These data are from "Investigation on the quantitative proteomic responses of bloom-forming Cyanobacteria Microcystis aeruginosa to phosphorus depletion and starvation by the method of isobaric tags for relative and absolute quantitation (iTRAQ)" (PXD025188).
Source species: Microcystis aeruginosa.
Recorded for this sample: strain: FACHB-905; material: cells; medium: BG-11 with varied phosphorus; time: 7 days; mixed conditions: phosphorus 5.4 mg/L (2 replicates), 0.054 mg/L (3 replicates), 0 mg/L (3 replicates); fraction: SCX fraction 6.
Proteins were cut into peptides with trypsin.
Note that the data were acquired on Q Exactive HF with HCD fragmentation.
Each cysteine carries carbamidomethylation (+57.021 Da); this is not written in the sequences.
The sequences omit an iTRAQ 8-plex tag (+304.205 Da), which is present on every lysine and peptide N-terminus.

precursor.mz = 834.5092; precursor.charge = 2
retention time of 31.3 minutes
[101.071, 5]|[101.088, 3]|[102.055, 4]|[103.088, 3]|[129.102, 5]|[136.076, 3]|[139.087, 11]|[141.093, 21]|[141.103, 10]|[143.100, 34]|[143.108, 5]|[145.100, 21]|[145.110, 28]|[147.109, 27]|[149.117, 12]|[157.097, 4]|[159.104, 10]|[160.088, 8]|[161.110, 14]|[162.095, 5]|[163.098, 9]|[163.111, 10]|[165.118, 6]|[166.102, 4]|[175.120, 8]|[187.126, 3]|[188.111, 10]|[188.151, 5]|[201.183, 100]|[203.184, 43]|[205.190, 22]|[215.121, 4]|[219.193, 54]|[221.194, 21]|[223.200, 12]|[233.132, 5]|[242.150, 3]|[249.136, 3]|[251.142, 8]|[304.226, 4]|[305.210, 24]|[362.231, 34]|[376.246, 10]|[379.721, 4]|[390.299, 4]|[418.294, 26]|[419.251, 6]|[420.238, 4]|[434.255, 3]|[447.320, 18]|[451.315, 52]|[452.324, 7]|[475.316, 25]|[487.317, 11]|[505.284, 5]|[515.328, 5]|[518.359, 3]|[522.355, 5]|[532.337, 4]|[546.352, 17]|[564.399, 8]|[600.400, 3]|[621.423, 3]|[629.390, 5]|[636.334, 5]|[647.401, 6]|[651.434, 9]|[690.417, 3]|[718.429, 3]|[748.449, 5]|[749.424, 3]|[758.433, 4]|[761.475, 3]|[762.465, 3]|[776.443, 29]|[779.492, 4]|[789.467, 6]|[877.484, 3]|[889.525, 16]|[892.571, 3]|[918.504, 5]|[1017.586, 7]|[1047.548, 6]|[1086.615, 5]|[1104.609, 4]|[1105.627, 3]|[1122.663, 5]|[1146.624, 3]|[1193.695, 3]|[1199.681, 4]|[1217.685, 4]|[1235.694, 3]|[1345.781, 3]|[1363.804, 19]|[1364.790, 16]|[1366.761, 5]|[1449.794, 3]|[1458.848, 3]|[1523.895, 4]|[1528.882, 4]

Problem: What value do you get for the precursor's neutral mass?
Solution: 1667.004 Da, from (m/z − 1.00728) × 2.

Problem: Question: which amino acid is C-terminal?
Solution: Lysine, symbol K.

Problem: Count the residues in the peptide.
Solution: The peptide has 10 residues.

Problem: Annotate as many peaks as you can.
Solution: 451.315 y1+, 362.231 b1+, 776.443 b5+, 475.316 b2+, 305.210 cleaved tag, 447.320 a2+, 546.352 b3+, 889.525 b6+, 651.434 y3+, 564.399 y2+, 1017.586 b7+, 647.401 b4+, 101.071 immonium Q, 748.449 a5+, 629.390 b4-H2O+, 1122.663 y7+, 1199.681 b9-H2O+, 758.433 b5-H2O+, 779.492 y4+, 1104.609 b8+, 102.055 immonium E, 762.465 y4-NH3+, 892.571 y5+, 1193.695 y8+, 761.475 y4-H2O+, 1105.627 y7-NH3+, 518.359 a3+

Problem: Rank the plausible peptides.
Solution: GLATEIQSLK
Match confidence: high, 99%

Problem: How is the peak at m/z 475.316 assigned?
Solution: m/z 475.316: b2+, the first 2 residues (GL), charge 1+.

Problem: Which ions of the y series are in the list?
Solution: y1, y2, y3, y4, y5, y7 and y8.

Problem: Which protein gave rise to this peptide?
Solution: Uncharacterized protein (MAE_49570, B0JW36), residues 84 to 93.